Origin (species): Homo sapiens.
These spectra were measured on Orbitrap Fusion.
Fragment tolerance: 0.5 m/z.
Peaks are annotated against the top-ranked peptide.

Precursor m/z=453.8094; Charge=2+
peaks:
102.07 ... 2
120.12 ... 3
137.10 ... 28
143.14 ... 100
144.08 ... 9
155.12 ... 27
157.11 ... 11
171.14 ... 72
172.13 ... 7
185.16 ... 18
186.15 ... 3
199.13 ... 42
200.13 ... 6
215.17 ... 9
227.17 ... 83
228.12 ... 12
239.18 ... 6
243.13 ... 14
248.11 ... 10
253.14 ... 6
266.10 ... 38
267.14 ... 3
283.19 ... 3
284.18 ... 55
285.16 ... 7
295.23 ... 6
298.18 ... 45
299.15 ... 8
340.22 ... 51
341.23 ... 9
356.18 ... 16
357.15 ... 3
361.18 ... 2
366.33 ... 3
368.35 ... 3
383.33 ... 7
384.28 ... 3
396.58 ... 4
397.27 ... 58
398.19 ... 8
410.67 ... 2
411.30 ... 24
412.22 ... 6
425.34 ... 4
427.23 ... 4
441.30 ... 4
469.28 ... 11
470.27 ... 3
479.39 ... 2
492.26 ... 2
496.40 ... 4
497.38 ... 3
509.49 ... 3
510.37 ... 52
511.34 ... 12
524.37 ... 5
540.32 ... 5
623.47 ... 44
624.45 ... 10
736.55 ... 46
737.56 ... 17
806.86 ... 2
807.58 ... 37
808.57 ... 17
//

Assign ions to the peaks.
ion	m/z
y1 +K(+8.01)	155.12
y4 +LLE	510.37
y5 +L	623.47
y6 +L	736.55
y7 +A	807.58
b2 +VA	171.14
y1-H2O	137.10
a2	143.14
y2 or b3	284.18
y3 or b4	397.27
y4 isotope	511.34
y5 isotope	624.45
y6 isotope	737.56
y7 isotope	808.57

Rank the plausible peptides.
VALLLLEK(+8.01)
Chance of being right: 99%

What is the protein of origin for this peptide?
Mitochondrial inner membrane m-AAA protease component AFG3L2 (AFG3L2, Q9Y4W6), residues 726 to 733 (shared; other genes: 1).

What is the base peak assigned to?
The ion observed at m/z 143.14 is a2. It represents the first 2 residues (VA), charge 1+, minus CO.